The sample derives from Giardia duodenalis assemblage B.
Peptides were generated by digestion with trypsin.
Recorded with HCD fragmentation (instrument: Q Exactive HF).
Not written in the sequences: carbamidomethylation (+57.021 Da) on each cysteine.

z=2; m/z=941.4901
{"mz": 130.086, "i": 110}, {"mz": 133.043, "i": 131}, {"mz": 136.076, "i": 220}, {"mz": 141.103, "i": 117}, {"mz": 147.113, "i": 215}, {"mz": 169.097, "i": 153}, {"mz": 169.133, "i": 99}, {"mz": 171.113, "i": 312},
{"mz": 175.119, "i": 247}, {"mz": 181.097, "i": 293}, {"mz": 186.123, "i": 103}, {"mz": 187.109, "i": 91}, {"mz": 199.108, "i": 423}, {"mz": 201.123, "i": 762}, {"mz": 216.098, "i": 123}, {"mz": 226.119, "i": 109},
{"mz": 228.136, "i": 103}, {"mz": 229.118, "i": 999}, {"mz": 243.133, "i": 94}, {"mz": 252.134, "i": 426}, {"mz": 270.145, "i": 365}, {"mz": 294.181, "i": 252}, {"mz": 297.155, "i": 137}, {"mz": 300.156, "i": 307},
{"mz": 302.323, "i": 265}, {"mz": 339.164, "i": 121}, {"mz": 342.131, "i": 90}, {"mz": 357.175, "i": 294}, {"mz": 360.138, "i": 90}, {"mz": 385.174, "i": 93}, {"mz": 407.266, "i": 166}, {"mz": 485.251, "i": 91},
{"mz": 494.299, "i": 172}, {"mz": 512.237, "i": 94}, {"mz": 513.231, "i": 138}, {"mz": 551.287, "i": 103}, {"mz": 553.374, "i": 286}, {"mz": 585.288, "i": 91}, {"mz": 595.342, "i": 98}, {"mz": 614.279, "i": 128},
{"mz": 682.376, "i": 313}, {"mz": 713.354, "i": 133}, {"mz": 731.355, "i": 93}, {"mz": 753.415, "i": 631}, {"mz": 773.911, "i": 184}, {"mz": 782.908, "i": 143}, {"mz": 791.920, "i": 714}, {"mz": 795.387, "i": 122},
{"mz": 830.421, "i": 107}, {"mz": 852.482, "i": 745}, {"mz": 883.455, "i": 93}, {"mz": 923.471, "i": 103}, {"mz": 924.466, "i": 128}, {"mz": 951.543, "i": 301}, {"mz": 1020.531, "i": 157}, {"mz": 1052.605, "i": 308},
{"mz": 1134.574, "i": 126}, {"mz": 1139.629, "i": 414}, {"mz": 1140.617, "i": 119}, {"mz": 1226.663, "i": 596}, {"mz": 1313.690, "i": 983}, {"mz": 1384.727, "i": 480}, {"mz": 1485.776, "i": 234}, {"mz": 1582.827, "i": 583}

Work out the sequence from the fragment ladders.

The precursor is at m/z 941.4901, its charge is 2+, and its neutral mass is 1880.966 Da.

The y ladder begins at 19.018 (water plus a proton) and is read from the C-terminus:
y1 147.113: +128.095 = K
y2 294.181: +147.068 = F
y3 407.266: +113.085 = L/I
y4 494.299: +87.033 = S
y5 595.342: +101.043 = T
y6 682.376: +87.034 = S
y7 753.415: +71.039 = A
y8 852.482: +99.067 = V
y9 951.543: +99.061 = V
y10 1052.605: +101.062 = T
y11 1139.629: +87.024 = S
y12 1226.663: +87.034 = S
y13 1313.690: +87.027 = S
y14 1384.727: +71.037 = A
y15 1485.776: +101.049 = T
y16 1582.827: +97.051 = P
Whole peptide (MH+) minus the last y ion: 299.15 = a gap (could be L/I + W, in either order)

Take a proton (1.007) as the start and read the b series from the N-terminus:
b2 229.118: +228.111 = a gap (could be D + L/I, or E + V, or M + P, in either order)
b3 300.156: +71.038 = A

Together the steps give [228.111 Da]APTASSSTVVASTSLFK, with each open stretch written as its mass. I and L are not distinguished.

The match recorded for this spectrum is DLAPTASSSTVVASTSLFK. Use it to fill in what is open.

DL accounts for the 228.111 gap (calc. 228.111).
Whole peptide: calculated 1880.973 Da, measured 1880.966.

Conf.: confident, 99%
Matched peaks:
ion	m/z
y_1-NH3	130.086
int AP-CO	141.103
y_1	147.113
int AP	169.097
int VA	171.113
int PT-H2O	181.097
int PT	199.108
a_2	201.123
b_2	229.118
int APT-H2O	252.134
int APT	270.145
y_2	294.181
b_3	300.156
int PTAS	357.175
y_3	407.266
y_4	494.299
b_6-H2O	551.287
y_5	595.342
y_6	682.376
y_7	753.415
y_16-H2O^2+	782.908
y_16^2+	791.920
y_8	852.482
y_9	951.543
y_10	1052.605
y_11	1139.629
y_12	1226.663
y_13	1313.690
y_14	1384.727
y_15	1485.776
y_16	1582.827